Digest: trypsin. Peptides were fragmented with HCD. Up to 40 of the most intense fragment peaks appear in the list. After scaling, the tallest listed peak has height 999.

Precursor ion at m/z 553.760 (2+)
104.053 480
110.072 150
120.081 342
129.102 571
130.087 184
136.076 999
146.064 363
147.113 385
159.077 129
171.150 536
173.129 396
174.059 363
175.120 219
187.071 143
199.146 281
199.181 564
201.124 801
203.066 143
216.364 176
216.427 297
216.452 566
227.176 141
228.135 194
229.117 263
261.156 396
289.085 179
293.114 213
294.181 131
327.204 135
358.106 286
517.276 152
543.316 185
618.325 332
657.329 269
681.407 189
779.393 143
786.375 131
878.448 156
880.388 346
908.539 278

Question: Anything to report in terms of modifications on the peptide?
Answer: Yes; acetylation on the N-terminus.

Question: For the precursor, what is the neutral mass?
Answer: The value is 1105.505 Da, the product of (m/z − 1.00728) and 2.

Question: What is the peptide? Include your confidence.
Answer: [+42.0106]-MDSLTAANNK
Reliability: probable

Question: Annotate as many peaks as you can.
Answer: y1 = 147.113, y2 = 261.156, y5 = 517.276, y6 = 618.325, b1 = 174.059, b2 = 289.085, y1-H2O = 129.102, y1-NH3 = 130.087, b3-H2O = 358.106, a1 = 146.064, immonium M = 104.053

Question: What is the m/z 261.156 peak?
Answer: Ion: y2. m/z: 261.156. Corresponds to the last 2 residues (NK), charge 1+.

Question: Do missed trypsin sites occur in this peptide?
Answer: It has none.

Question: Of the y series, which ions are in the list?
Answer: y1, y2, y5 and y6.

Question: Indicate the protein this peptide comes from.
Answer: Serpin B12 (Serpinb12, Q9D7P9, Mus musculus), residues 1 to 10.